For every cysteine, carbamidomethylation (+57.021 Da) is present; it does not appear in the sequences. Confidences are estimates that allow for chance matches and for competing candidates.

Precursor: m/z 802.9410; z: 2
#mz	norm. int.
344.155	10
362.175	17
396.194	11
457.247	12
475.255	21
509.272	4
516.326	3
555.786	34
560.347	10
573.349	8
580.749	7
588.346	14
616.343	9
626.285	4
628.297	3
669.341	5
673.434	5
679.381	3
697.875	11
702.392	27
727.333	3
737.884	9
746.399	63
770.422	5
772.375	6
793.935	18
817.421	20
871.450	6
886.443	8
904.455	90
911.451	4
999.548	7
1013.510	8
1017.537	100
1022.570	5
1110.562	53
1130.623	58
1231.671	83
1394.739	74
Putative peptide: LPYTLLSDEGNKVR (prob. 0.99)
PTMs: none | Elemental formula: C71H117N19O23 | Precursor mass error: +6.5 ppm | Explained intensity: 79% | Bond coverage: 10 of 13 | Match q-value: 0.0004 | Measured neutral mass: 1603.867 Da | Order not shown by the fragments: N11-R14
Explained peaks: 362.175 (internal PYT), 457.247 (b4-H2O), 475.255 (b4), 509.272 (y9^2), 516.326 (y4), 560.347 (a5), 573.349 (y5), 588.346 (b5), 616.343 (y11^2), 697.875 (y12^2), 702.392 (y6), 737.884 (y13-NH3^2), 746.399 (y13^2), 793.935 (precursor-H2O^2), 817.421 (y7), 886.443 (y8-H2O), 904.455 (y8), 1017.537 (y9), 1130.623 (y10), 1231.671 (y11), 1394.739 (y12)

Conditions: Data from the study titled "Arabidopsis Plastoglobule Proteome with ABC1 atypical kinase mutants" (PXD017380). The sample originates from Arabidopsis thaliana. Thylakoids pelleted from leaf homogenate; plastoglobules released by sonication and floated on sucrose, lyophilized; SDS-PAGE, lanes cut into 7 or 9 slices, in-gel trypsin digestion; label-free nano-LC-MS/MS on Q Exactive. Experimental condition: strain: Col-0; time: 2.5 weeks growth; medium: soil, 16 hour photoperiod. The protease used was trypsin. MS/MS acquired on Q Exactive.